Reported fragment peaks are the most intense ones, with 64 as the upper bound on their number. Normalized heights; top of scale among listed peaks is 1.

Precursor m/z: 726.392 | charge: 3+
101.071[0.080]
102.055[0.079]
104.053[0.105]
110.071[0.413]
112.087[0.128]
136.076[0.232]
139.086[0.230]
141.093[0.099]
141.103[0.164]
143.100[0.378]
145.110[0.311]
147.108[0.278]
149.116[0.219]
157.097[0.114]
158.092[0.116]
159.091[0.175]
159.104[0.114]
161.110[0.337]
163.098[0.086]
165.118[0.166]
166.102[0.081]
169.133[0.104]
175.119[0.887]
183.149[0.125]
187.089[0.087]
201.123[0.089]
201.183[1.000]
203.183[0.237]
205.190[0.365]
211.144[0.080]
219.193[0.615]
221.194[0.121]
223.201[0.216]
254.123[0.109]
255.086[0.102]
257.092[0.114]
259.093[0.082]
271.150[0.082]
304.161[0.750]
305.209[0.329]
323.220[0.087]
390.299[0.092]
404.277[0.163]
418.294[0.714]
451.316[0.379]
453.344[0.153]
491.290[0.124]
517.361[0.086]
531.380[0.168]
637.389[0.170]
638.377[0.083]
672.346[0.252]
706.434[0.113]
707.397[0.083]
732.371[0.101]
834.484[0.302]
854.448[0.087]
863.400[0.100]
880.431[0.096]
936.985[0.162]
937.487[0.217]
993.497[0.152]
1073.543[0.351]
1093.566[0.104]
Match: (itraq8)-LLTSDNRPLMWIEER
Probability correct: 99%
Chemical formula: C89[13C]7H157N26[15N]O28S
Calculated monoisotopic mass: 2176.1617 Da
Backbone bonds with an ion: 8 of 14
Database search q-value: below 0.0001
Protein match: Biliverdin reductase A (A0A3Q1EC89)
Organism: Acanthochromis polyacanthus
Precursor neutral mass: 2176.154 Da
Peak assignments: 102.055 E immonium | 104.053 M immonium | 112.087 R-NH3 immonium | 158.092 y1-NH3 | 159.091 W immonium | 175.119 y1 | 304.161 y2 | 305.209 tag ion | 390.299 a1 | 418.294 b1 | 531.380 b2 | 672.346 y10^2 | 732.371 y5 | 834.484 b5 | 863.400 y6 | 1073.543 y8

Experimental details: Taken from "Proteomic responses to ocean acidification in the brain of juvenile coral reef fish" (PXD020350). The biological material was derived from Acanthochromis polyacanthus. Sample conditions: material: whole brain; time: juvenile, 5 weeks old; extract: protein, tryptic peptides, SCX fractionated; mixed channels: control and elevated CO2 (short-term, long-term, inter-generational) for sensitive and tolerant parental phenotypes. Protease for the digest: trypsin. Note that the instrument was Q Exactive HF.